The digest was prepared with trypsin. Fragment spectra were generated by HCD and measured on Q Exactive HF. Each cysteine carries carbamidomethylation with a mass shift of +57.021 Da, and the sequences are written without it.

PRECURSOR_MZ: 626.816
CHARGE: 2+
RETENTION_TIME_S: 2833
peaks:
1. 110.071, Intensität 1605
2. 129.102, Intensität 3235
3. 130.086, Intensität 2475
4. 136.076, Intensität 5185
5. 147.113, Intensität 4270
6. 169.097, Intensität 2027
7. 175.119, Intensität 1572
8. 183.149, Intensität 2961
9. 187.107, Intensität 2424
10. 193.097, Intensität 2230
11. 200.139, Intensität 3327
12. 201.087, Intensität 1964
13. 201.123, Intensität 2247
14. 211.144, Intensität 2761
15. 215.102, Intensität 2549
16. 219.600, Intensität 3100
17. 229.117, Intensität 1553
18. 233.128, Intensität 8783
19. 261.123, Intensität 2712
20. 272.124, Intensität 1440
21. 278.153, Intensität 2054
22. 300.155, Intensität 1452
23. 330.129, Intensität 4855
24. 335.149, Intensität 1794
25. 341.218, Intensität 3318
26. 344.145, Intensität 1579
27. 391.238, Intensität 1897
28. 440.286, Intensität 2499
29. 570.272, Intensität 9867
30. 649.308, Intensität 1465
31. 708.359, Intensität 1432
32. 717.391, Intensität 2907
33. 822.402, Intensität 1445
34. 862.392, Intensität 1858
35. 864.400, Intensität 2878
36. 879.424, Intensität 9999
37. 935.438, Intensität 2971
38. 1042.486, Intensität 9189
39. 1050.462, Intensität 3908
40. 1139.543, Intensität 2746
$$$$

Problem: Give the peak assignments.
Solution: y1-18 (129.10); y1-17 (130.09); imm Y (136.08); y1 (147.11); a2 (183.15); b2 (211.14); y2-17 (261.12); y2 (278.15); y3 (391.24); y10^2 (570.27); y6 (708.36); y7 (822.40); b8 (862.39); y8 (879.42); y9 (1042.49); y10 (1139.54)

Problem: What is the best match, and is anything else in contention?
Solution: IPYGNTSELMK (secure, 99%)

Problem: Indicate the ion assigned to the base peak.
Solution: The peak at m/z 879.424 belongs to y8, i.e. the last 8 residues (GNTSELMK), charge 1+.